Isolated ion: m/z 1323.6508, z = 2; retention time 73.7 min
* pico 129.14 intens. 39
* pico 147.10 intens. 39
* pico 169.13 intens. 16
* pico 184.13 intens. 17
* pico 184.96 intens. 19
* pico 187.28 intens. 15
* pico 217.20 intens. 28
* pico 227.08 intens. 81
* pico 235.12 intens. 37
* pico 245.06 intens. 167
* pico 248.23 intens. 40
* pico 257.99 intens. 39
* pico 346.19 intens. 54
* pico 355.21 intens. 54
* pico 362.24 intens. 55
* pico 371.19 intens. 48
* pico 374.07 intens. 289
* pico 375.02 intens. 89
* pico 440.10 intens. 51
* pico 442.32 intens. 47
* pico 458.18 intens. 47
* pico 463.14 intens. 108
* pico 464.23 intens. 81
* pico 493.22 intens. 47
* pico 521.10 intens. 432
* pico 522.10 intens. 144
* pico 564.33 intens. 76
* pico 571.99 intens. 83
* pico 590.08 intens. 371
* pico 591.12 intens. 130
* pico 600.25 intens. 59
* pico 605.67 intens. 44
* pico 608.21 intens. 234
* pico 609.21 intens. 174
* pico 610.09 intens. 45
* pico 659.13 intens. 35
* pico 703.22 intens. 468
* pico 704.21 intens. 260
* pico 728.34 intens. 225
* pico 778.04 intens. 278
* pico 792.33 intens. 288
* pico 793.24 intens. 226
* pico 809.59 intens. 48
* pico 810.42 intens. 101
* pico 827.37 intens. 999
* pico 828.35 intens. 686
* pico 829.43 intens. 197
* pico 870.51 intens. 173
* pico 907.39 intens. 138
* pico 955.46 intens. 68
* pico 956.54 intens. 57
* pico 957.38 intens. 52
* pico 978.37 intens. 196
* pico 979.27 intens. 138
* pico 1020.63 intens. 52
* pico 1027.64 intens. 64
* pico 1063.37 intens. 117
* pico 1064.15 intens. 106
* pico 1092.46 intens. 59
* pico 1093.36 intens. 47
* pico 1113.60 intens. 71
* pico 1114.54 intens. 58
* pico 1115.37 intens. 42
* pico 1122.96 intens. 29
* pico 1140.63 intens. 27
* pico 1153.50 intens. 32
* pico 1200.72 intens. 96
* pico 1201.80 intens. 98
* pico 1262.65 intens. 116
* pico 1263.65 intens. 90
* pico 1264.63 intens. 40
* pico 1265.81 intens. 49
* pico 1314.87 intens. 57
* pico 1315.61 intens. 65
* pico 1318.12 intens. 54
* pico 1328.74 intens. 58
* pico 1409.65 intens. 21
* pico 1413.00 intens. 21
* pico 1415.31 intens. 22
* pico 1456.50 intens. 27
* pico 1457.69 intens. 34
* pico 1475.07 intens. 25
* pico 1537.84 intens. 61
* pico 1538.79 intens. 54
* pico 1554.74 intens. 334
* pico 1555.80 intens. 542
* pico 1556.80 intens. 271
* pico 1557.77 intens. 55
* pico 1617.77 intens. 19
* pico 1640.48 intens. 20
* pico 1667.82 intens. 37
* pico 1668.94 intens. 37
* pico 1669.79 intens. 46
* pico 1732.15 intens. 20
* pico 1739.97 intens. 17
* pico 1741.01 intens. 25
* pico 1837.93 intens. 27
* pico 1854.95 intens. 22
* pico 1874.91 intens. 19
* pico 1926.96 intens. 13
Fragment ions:
  147.10 y1
  248.23 y2
  362.24 y3
  375.02 b3
  463.14 y4
  522.10 b4
  778.04 y15^2+
  793.24 b7
  810.42 y8-17
  827.37 y8
  828.35 y8 13C
  955.46 y9
  1063.37 y21^2+
  1092.46 b10
  1093.36 b10 13C
  1113.60 y11
  1114.54 y11 13C
  1200.72 y12
  1328.74 y13
  1457.69 y14
  1554.74 y15
  1667.82 y16
  1668.94 y16 13C
Possible identities:
1. [Carbamyl]-SDEFSLADALPEQSSAKPPAVTNTK [90%]
Calculated monoisotopic mass: 2645.2821 Da; Error: +1.9 ppm; Matched intensity: 34%; Bond coverage: 15 of 24; Species: Mus musculus

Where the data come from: Protease: trypsin. Instrument: Orbitrap Fusion, HCD. Fragment tolerance: 0.5 m/z.